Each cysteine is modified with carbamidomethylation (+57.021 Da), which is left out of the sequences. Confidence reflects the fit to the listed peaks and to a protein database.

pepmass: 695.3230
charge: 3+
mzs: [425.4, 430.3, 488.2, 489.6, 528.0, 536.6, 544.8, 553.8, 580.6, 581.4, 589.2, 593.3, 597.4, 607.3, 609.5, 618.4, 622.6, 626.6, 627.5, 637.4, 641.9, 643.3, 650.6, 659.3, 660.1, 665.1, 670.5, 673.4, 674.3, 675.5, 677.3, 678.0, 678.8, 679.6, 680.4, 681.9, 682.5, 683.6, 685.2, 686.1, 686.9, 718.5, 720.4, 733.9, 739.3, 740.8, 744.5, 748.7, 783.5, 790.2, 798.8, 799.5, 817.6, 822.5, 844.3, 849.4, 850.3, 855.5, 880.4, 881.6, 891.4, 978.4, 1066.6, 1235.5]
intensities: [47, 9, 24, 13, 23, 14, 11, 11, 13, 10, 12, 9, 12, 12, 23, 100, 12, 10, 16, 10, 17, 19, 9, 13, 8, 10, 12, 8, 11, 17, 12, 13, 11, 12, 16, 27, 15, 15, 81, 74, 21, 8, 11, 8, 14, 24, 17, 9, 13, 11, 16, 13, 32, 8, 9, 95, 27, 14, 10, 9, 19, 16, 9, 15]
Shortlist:
1. DREEITFSQEPYTPSER (confidence 0.99)
Modified residues: none; Monoisotopic mass: 2082.9494 Da; Error: -1.1 ppm; Bonds covered: 5 of 16; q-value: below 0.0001; Measured neutral mass: 2082.947 Da
Assigned peaks:
mz,ion
425.4,y(7)++
488.2,y(4)
489.6,y(8)++ or b(8)++
544.8,b(9)-H2O++ or y(9)-H2O++
553.8,y(9)++ or b(9)++
589.2,y(5)
597.4,y(10)++
618.4,b(10)++
643.3,b(5)
798.8,b(13)++
849.4,y(7)
850.3,y(7) isotope
891.4,b(7)
978.4,y(8) or b(8)
1235.5,b(10)

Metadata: The sample originates from Magallana gigas. Sample conditions: material: gill mitochondria; extract: phosphoprotein-enriched mitochondrial proteins. Enzymatic digestion was performed using trypsin. Fragments were measured at unit resolution, so match them within 0.5 m/z.